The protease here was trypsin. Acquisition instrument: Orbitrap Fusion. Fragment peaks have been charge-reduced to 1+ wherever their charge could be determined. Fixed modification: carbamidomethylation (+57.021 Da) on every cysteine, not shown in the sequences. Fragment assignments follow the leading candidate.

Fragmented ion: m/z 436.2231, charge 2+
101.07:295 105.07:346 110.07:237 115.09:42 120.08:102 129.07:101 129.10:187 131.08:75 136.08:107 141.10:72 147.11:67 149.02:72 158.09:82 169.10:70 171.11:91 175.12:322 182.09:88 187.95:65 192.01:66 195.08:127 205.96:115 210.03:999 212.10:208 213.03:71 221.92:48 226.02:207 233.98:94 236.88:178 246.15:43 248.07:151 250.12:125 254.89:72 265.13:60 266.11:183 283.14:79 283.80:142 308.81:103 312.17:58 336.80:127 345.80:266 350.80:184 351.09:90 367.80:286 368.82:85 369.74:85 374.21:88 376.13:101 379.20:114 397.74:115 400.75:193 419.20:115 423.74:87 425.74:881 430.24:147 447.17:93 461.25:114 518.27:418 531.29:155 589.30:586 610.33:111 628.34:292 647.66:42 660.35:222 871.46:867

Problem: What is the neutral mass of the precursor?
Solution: 870.432 Da, i.e. (m/z − 1.00728) × 2.

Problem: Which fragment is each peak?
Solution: y1 (175.12) | y2 (246.15) | y4 (374.21) | y5 (461.25) | y6 (518.27) | y7 (589.30) | y8 (660.35) | y9++ (379.20) | b2 (212.10) | b3 (283.14) | y1-NH3 (158.09) | b2-NH3 (195.08) | b3-H2O (265.13) | b3-NH3 (266.11)

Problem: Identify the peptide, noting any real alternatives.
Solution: NPAAGSAGAR
Estimated confidence: near certain

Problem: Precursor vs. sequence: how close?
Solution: The error is +1.0 ppm, given a calculated m/z of 436.2227.

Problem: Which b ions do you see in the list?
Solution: b2 and b3.

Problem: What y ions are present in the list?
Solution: y1, y2, y4, y5, y6, y7, y8 and y9.